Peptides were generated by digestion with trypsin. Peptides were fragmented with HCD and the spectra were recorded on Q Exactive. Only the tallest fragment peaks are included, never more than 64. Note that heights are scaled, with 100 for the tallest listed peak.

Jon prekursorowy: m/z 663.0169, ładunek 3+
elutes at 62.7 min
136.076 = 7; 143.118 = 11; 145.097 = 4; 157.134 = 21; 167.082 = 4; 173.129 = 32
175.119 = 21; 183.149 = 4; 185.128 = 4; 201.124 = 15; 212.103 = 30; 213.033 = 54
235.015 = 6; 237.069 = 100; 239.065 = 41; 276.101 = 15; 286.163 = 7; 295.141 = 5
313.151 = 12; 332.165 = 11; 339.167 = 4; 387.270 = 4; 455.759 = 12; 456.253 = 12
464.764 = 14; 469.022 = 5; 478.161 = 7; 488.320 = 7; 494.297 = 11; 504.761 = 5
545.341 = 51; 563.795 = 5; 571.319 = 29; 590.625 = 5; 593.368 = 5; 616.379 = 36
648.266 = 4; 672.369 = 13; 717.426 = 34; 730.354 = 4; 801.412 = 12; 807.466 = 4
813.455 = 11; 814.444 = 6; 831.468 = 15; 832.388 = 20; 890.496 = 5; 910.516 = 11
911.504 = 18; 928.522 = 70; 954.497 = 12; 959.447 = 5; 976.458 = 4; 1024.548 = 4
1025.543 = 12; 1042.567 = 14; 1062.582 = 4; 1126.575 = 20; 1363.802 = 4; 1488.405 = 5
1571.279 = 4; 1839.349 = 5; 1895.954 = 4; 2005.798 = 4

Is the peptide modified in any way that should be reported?
Yes, this peptide carries oxidation on M3.

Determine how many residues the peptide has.
Residue count: 19.

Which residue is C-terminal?
Arginine (R).

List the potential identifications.
* AIM[Oxidation]QSDLGLNPNTAGTVIR | 99%

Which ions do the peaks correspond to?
{"157.13": "a2", "173.13": "int(TV-CO)", "175.12": "y1", "185.13": "b2", "201.12": "int(TV)", "212.10": "int(NP)", "276.10": "int(M[Oxidation]Q)", "295.14": "int(PNT-H2O)", "313.15": "int(PNT)", "332.17": "b3", "387.27": "y3", "455.76": "y9-H2O²⁺", "456.25": "y9-NH3²⁺", "464.76": "y9²⁺", "478.16": "int(M[Oxidation]QSD)", "488.32": "y4", "545.34": "y5", "616.38": "y6", "717.43": "y7", "813.46": "y8-H2O", "814.44": "y8-NH3", "831.47": "y8", "832.39": "b8", "910.52": "y9-H2O", "928.52": "y9", "1024.55": "y10-H2O", "1025.54": "y10-NH3", "1042.57": "y10"}

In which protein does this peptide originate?
Ribosome-recycling factor (frr, A0A2K8UCN4), residues 81 to 99.

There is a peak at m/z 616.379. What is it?
At m/z 616.379 the ion is y6, which denotes the last 6 residues (AGTVIR), charge 1+.

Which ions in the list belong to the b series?
b2, b3 and b8.

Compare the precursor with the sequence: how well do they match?
The computed m/z is 663.0141; the error is therefore +4.2 ppm.